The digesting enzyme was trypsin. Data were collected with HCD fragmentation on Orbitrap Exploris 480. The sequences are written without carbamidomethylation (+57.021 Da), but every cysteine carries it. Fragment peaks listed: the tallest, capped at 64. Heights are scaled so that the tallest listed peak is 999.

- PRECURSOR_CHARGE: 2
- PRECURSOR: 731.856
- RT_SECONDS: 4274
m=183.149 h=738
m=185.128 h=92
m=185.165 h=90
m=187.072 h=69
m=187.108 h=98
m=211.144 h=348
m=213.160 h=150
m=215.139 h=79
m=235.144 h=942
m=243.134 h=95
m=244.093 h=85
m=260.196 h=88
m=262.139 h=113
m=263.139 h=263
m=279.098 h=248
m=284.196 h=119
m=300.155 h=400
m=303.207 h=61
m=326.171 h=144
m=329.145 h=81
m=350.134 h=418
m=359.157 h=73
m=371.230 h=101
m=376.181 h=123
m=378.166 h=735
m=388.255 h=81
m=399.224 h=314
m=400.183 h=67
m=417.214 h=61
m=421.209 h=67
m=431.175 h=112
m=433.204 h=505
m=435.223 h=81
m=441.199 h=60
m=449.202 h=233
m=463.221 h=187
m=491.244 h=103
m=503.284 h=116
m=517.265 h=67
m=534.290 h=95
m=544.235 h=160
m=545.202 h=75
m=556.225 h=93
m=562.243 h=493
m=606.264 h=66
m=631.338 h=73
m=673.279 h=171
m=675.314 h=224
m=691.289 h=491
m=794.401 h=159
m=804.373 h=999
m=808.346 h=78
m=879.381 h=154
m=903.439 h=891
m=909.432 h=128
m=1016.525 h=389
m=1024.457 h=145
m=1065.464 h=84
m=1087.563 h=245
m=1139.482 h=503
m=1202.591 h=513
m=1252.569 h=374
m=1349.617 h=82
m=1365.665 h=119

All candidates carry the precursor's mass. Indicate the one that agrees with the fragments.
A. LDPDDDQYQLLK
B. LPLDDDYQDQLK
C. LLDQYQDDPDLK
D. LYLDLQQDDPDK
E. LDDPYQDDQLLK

Best fit: B
The number of matched b and y ions is 6 for A, 12 for B, 3 for C, 4 for D and 4 for E.

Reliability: 99%
Explained peaks: 183.149 = a2 | 1139.482 = y9 | 1252.569 = y10 | 211.144 = b2 | 675.314 = y11^2 | 794.401 = y6 | 1024.457 = y8 | 326.171 = internal-PLD | 909.432 = y7 | 503.284 = y4 | 371.230 = y3-NH3 | 556.225 = internal-PLDDD | 260.196 = y2 | 1349.617 = y11 | 388.255 = y3 | 631.338 = y5 | 441.199 = internal-PLDD